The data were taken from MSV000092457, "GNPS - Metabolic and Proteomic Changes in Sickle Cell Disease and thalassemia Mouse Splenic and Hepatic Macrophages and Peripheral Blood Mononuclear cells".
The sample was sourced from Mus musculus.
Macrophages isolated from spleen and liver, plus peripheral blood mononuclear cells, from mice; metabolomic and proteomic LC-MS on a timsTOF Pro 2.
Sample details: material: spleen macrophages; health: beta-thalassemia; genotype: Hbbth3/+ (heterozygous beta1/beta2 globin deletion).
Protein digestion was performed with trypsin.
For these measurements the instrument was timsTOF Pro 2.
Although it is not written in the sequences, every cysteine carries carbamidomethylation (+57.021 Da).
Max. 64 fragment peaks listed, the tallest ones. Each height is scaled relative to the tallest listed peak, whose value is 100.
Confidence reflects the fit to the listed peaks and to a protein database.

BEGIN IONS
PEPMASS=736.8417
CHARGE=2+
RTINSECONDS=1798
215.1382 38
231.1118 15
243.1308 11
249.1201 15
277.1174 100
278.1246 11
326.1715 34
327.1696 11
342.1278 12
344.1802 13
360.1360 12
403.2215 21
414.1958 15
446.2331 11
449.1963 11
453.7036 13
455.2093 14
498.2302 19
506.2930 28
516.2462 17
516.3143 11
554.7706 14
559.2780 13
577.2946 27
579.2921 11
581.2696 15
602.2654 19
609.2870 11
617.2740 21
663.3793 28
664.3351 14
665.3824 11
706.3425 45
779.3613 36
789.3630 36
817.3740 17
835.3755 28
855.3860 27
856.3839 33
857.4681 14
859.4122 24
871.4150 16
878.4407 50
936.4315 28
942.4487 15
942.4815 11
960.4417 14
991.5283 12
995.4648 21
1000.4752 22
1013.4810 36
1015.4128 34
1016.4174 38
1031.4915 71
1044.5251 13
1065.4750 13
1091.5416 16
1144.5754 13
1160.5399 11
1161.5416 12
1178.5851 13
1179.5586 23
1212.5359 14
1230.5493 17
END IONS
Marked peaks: 871.4150: y7 | 1000.4752: y8 | 1230.5493: y10 | 243.1308: b2 | 344.1802: b3 | 602.2654: b5 | 859.4122: b7 | 960.4417: b8 | 1031.4915: b9 | 516.2462: b9++ | 277.1174: y2-H2O | 1212.5359: y10-H2O | 326.1715: b3-H2O | 455.2093: b4-H2O | 942.4487: b8-H2O | 1013.4810: b9-H2O | 1160.5399: b10-H2O | 1161.5416: b10-NH3 | 581.2696: b10-NH3++ | 215.1382: a2 | 342.1278: int TEE-H2O | 360.1360: int TEE
First choice: ELTEEKETAFEF, 99%
Modifications: none
Formula: C66H97N13O25
Monoisotopic mass: 1471.6719 Da
Error: -2.0 ppm
Cleavages seen: 7 of 11
Source protein: Malate dehydrogenase, cytoplasmic (Mdh1, P14152)
Protein's organism: Mus musculus
Neutral mass: 1471.669 Da
Residues whose order the peaks leave open: E1-L2, K6-E7, F10-F12